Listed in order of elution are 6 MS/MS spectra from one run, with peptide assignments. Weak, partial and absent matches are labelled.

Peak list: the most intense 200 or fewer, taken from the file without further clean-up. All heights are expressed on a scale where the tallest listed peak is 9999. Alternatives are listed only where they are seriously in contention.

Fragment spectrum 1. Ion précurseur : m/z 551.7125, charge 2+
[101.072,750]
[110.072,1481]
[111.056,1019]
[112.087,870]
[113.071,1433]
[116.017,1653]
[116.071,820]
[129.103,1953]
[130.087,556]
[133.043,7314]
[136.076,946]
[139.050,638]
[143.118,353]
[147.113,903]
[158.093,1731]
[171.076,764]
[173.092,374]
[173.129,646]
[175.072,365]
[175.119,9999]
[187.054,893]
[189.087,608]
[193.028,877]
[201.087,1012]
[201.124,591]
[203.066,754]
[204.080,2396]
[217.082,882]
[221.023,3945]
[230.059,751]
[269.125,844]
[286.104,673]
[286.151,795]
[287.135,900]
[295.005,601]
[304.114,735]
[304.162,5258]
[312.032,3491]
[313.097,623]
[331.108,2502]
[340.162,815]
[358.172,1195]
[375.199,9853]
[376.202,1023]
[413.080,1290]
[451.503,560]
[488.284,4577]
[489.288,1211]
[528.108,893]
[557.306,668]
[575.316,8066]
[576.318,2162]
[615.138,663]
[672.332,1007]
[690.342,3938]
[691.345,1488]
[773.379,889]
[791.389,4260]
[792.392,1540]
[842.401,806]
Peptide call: C[+47.9847]C[+57.0215]TDSLAER (confidence 0.90)
Species: Equus caballus
Ion assignments: 175.119 y1, 304.162 y2, 375.199 y3, 488.284 y4, 575.316 y5, 690.342 y6, 791.389 y7, 312.032 b2, 413.080 b3, 528.108 b4, 615.138 b5, 158.093 y1-NH3, 286.151 y2-H2O, 287.135 y2-NH3, 358.172 y3-NH3, 557.306 y5-H2O, 672.332 y6-H2O, 773.379 y7-H2O, 173.092 internal-AE-CO, 173.129 internal-SL-CO, 175.072 internal-DS-CO, 189.087 internal-TD-CO, 201.087 internal-AE, 201.124 internal-SL, 203.066 internal-DS, 217.082 internal-TD, 286.104 internal-TDS-H2O, 304.114 internal-TDS, 112.087 immonium R-NH3, 133.043 immonium C(cam), 376.202 y3 iso1, 489.288 y4 iso1, 576.318 y5 iso1, 691.345 y6 iso1, 792.392 y7 iso1

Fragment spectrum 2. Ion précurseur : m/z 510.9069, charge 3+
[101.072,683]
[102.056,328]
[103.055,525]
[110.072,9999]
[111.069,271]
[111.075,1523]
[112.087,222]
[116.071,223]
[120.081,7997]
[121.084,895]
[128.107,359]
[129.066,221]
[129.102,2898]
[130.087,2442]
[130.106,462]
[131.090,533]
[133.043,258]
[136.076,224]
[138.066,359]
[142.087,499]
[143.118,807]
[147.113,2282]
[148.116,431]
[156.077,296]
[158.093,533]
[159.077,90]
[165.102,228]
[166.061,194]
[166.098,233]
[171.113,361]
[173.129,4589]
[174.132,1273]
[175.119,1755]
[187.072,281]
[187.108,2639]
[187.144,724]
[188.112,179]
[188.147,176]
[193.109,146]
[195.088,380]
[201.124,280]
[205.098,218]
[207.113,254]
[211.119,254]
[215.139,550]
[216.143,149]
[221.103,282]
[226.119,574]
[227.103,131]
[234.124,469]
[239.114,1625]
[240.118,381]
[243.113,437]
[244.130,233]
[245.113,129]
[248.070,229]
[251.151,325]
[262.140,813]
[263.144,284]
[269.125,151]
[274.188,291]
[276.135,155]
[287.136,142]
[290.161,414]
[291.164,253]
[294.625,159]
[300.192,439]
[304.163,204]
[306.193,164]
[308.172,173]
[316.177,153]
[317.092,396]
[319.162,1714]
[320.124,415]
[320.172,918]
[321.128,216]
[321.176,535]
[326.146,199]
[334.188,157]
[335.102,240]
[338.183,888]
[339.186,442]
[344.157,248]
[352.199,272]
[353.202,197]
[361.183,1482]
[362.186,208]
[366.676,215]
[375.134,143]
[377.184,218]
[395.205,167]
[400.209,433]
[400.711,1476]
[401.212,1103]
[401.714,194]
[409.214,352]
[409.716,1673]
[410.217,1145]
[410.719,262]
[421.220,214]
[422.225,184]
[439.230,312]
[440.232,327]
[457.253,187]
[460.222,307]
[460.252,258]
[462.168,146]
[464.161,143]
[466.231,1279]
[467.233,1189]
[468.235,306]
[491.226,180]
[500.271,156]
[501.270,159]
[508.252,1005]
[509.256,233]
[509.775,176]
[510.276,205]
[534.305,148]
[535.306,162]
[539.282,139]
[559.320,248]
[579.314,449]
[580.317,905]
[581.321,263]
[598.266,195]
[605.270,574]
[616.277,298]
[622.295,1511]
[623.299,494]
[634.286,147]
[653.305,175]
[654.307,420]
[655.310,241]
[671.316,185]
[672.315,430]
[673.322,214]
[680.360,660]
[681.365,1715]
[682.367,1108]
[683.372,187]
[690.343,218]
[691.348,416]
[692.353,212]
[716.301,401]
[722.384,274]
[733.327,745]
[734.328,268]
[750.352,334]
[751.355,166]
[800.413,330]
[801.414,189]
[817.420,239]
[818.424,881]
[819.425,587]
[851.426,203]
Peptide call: LK[+58.0055]C[+57.0215]SSFQNFGER (confidence 0.70) or something else (confidence 0.30)
Ion assignments: 175.119 y1, 304.163 y2, 361.183 y3, 508.252 y4, 622.295 y5, 750.352 y6, 300.192 b2, 460.222 b3, 634.286 b5, 158.093 y1-NH3, 287.136 y2-NH3, 344.157 y3-NH3, 491.226 y4-NH3, 605.270 y5-NH3, 733.327 y6-NH3, 366.676 y6-H2O 2+, 142.087 b2-NH3 2+, 616.277 b5-H2O, 317.092 internal-C[+57.0215]SS-H2O, 335.102 internal-C[+57.0215]SS, 101.072 immonium Q, 102.056 immonium E, 112.087 immonium R-NH3, 120.081 immonium F, 133.043 immonium C(cam), 121.084 immonium F iso1, 362.186 y3 iso1, 509.256 y4 iso1, 623.299 y5 iso1, 734.328 y6-NH3 iso1, 751.355 y6 iso1

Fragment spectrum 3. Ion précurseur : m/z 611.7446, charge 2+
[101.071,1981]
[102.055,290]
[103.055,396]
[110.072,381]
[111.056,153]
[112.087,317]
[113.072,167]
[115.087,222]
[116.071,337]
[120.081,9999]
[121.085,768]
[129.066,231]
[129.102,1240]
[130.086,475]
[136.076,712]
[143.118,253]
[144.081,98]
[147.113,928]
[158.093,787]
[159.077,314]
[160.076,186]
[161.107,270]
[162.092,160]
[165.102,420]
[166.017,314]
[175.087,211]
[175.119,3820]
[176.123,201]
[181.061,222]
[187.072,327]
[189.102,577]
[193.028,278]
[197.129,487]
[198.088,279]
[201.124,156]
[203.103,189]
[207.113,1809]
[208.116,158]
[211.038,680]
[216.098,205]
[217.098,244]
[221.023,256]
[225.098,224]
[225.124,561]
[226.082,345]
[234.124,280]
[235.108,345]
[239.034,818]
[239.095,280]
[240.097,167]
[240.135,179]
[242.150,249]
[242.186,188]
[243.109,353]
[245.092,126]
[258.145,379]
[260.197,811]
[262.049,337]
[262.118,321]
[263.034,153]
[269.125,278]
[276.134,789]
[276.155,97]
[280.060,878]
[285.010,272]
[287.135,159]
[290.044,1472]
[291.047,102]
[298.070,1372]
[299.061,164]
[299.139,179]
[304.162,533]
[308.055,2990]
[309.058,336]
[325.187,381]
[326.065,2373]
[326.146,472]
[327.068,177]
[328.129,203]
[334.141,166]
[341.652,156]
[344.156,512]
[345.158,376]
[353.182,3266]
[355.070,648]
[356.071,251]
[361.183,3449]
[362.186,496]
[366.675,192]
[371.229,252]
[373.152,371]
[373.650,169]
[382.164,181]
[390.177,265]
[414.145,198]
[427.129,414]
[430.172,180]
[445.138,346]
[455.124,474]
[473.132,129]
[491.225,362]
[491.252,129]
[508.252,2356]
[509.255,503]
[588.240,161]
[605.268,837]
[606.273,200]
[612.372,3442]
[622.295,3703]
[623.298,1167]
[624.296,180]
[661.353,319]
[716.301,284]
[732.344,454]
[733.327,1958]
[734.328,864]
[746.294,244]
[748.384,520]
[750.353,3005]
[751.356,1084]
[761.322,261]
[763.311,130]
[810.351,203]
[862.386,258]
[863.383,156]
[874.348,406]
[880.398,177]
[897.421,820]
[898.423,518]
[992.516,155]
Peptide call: C[+47.9847]SSFQNFGER (confidence 0.85) or something else (confidence 0.15)
Species: Equus caballus
Ion assignments: 175.119 y1, 304.162 y2, 361.183 y3, 508.252 y4, 622.295 y5, 750.353 y6, 897.421 y7, 239.034 b2, 326.065 b3, 473.132 b4, 158.093 y1-NH3, 287.135 y2-NH3, 344.156 y3-NH3, 491.225 y4-NH3, 605.268 y5-NH3, 732.344 y6-H2O, 733.327 y6-NH3, 366.675 y6-H2O 2+, 880.398 y7-NH3, 221.023 b2-H2O, 308.055 b3-H2O, 455.124 b4-H2O, 211.038 a2, 298.070 a3, 445.138 a4, 159.077 internal-GE-CO, 187.072 internal-GE, 207.113 internal-SF-CO, 217.098 internal-SF-H2O, 234.124 internal-NF-CO, 235.108 internal-SF, 243.109 internal-QN, 262.118 internal-NF, 276.134 internal-FQ, 334.141 internal-FGE, 390.177 internal-FQN, 101.071 immonium Q, 102.055 immonium E, 112.087 immonium R-NH3, 120.081 immonium F, 121.085 immonium F iso1, 176.123 y1 iso1, 208.116 internal-SF-CO iso1, 309.058 b3-H2O iso1, 327.068 b3 iso1, 362.186 y3 iso1, 509.255 y4 iso1, 606.273 y5-NH3 iso1, 623.298 y5 iso1, 624.296 y5 iso2, 734.328 y6-NH3 iso1, 751.356 y6 iso1, 898.423 y7 iso1

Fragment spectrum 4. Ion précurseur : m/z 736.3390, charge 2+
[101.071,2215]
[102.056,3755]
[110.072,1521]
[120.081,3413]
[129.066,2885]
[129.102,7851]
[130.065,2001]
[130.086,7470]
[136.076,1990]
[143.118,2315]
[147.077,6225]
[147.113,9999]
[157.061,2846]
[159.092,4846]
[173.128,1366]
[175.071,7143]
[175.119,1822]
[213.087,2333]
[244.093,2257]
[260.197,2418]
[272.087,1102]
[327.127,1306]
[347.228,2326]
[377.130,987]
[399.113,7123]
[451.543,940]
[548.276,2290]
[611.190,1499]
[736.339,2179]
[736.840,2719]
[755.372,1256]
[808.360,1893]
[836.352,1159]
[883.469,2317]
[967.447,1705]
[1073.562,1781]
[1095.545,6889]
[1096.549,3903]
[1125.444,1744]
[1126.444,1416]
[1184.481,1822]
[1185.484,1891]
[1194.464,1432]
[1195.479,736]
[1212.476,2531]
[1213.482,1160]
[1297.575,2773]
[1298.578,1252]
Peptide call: SSSDPDLTWNSLK with a sodium ion in place of a proton (+21.982 Da) (unlocalised) (confidence 0.90)
Ion assignments: 147.113 y1, 260.197 y2, 347.228 y3, 1073.562 y9, 175.071 b2, 399.113 b4, 611.190 b6, 1125.444 b10, 1212.476 b11, 129.102 y1-H2O, 130.086 y1-NH3, 157.061 b2-H2O, 244.093 b3-H2O, 1194.464 b11-H2O, 147.077 a2, 1184.481 a11, 736.339 precursor 2+, 213.087 internal-PD, 159.092 immonium W, 736.840 precursor 2+ iso1, 1126.444 b10 iso1, 1185.484 a11 iso1, 1213.482 b11 iso1

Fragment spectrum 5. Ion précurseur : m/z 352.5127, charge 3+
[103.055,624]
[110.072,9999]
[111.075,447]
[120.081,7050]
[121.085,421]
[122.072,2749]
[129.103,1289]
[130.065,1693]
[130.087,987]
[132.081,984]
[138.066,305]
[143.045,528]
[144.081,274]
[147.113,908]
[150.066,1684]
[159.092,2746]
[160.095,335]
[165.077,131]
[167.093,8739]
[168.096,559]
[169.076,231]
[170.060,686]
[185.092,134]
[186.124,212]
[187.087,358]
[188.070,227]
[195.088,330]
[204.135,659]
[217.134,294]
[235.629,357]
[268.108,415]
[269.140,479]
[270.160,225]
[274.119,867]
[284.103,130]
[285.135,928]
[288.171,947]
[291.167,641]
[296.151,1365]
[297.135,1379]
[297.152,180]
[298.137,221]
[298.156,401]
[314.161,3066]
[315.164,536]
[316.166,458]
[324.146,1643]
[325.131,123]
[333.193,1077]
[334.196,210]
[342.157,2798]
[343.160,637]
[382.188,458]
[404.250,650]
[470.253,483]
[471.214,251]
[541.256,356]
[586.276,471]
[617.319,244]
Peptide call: [+57.0215]-HFPFHWK (confidence 0.50) or H[+57.0215]FPFHWK (confidence 0.40) or something else (confidence 0.10)
Positional isomers that this scan does not fully resolve.
Species: Equus caballus
Ion assignments for the leading candidate: 147.113 y1, 333.193 y2, 470.253 y3, 235.629 y3 2+, 617.319 y4, 195.088 b1, 342.157 b2, 586.276 b4, 129.103 y1-H2O, 130.087 y1-NH3, 324.146 b2-H2O, 167.093 a1, 314.161 a2, 285.135 internal-FH, 382.188 internal-PFH, 471.214 internal-FHW, 110.072 immonium H, 120.081 immonium F, 159.092 immonium W, 111.075 immonium H iso1, 121.085 immonium F iso1, 160.095 immonium W iso1, 168.096 a1 iso1, 315.164 a2 iso1, 334.196 y2 iso1, 343.160 b2 iso1

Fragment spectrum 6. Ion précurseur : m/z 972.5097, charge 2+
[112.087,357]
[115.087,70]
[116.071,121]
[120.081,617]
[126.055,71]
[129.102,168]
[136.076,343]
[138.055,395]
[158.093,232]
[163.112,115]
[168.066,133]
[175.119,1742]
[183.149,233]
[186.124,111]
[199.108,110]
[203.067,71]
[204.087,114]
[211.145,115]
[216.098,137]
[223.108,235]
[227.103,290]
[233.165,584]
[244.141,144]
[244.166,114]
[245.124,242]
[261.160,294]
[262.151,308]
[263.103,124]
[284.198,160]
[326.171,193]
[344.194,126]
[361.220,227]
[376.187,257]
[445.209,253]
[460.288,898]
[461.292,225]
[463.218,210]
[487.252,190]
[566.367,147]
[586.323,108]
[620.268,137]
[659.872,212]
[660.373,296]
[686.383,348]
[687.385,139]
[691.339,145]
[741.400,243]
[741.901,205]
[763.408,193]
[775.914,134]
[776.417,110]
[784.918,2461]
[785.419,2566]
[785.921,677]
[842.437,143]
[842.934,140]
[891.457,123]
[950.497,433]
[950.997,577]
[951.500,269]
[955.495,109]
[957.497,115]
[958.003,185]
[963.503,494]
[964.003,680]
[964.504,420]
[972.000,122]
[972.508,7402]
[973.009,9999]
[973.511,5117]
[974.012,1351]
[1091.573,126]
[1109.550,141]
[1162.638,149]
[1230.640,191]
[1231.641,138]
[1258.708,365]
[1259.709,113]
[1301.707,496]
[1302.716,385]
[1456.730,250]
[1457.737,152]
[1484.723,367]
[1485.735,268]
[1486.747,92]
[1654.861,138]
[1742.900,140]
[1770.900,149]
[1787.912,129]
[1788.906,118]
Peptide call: LFDSYPITVTVPEVVSR, carrying a sodium ion in place of a proton (+21.982 Da) at an undetermined site (confidence 0.90)
Species: Equus caballus
Ion assignments: 175.119 y1, 262.151 y2, 361.220 y3, 460.288 y4, 659.872 y12 2+, 741.400 y13 2+, 784.918 y14 2+, 842.437 y15 2+, 261.160 b2, 376.187 b3, 463.218 b4, 1484.723 b13, 158.093 y1-NH3, 244.141 y2-H2O, 245.124 y2-NH3, 344.194 y3-NH3, 691.339 y6-NH3, 891.457 y8-NH3, 1091.573 y10-NH3, 1301.707 y12-NH3, 775.914 y14-H2O 2+, 445.209 b4-H2O, 233.165 a2, 1456.730 a13, 963.503 precursor-H2O 2+, 964.003 precursor-NH3 2+, 972.508 precursor 2+, 183.149 internal-PI-CO, 203.067 internal-DS, 211.145 internal-PI, 263.103 internal-FD, 112.087 immonium R-NH3, 120.081 immonium F, 136.076 immonium Y, 461.292 y4 iso1, 660.373 y12 2+ iso1, 741.901 y13 2+ iso1, 776.417 y14-H2O 2+ iso1, 785.419 y14 2+ iso1, 785.921 y14 2+ iso2, 842.934 y15 2+ iso1, 964.504 precursor-NH3 2+ iso1, 973.009 precursor 2+ iso1, 973.511 precursor 2+ iso2, 974.012 precursor 2+ iso3, 1302.716 y12-NH3 iso1, 1457.737 a13 iso1, 1485.735 b13 iso1, 1486.747 b13 iso2

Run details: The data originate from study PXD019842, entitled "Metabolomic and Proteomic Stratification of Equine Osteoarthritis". organism=Equus caballus. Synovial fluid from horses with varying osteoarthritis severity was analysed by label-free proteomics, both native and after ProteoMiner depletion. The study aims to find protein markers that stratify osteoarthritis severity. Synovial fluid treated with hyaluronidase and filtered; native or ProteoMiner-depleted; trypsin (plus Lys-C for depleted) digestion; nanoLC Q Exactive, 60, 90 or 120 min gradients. Experimental condition: material: synovial fluid; extract: native (no depletion). enzyme=trypsin. Spectra were acquired on Q Exactive.